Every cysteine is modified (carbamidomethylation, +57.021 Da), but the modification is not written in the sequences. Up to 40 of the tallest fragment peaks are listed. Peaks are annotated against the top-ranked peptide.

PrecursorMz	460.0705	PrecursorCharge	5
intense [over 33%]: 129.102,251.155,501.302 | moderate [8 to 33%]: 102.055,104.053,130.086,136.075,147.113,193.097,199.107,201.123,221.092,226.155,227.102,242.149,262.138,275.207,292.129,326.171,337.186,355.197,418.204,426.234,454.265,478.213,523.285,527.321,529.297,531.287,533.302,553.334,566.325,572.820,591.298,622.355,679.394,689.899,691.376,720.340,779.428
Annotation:
129.102	y1-H2O
501.302	y4
251.155	y4++
227.102	internal PE
275.207	y2
426.234	b4
226.155	b2
622.355	b12++
147.113	y1
355.197	b3
572.820	b11++
566.325	b16+++
454.265	internal KVPE
691.376	b7
102.055	imm(E)
199.107	internal PE-CO
337.186	b3-H2O
689.899	y12++
533.302	b15+++
553.334	internal PKEVV
326.171	internal VPE
130.086	y1-NH3
527.321	y9++
242.149	y4-H2O++
523.285	b5
Interpretation: KPEAPPAKVPEVPKEVVPEKK
Conf.: confident
Modified residues: none
Chemical formula: C106H178N26O30
Explained intensity: 75%
Bond coverage: 13 of 20
Species: Homo sapiens
Order not shown by the fragments: K1-P2, P6-A7, K8-V9, P10-E11, P13-E15, P18-E19

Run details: Material from Homo sapiens was analysed. Recorded for this sample: method: strong cation exchange fractionation; extract: strong cation exchange peptide fraction; fraction: SCX fraction 5. For digestion, trypsin was used. The technique used to fragment the peptides was HCD.